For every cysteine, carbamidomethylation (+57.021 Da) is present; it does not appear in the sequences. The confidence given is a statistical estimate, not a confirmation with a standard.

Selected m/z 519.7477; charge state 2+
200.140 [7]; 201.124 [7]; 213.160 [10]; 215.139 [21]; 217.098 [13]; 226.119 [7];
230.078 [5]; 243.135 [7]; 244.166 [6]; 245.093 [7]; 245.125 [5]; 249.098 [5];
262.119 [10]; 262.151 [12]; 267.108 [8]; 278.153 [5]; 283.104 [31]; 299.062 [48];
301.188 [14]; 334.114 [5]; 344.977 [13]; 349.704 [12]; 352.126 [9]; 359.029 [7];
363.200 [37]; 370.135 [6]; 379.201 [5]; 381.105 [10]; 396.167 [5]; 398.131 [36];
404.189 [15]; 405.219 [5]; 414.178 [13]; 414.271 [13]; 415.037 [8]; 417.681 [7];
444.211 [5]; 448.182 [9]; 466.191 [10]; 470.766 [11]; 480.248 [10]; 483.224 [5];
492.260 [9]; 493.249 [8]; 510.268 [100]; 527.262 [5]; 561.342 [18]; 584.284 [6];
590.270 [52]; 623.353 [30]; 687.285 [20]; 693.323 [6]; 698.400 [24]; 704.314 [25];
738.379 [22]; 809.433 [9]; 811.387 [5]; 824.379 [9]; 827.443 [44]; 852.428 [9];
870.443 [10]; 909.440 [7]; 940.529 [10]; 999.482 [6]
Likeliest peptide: EGNDIFTSR [firm, 99%]
Mods: none
Molecular formula: C43H67N13O17
Error: +2.9 ppm
Explained intensity: 33%
Bonds covered: 7 of 8
Neutral mass: 1037.481 Da
Residues whose order the peaks leave open: S8-R9
Peak assignments: 262.151: y2, 363.200: y3, 510.268: y4, 623.353: y5, 738.379: y6, 852.428: y7, 909.440: y8, 245.125: y2-NH3, 492.260: y4-H2O, 283.104: b3-H2O, 398.131: b4-H2O

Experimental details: The sample under study is from Galleria mellonella. Protein digestion was performed with trypsin. The mass spectrometer was Q Exactive HF.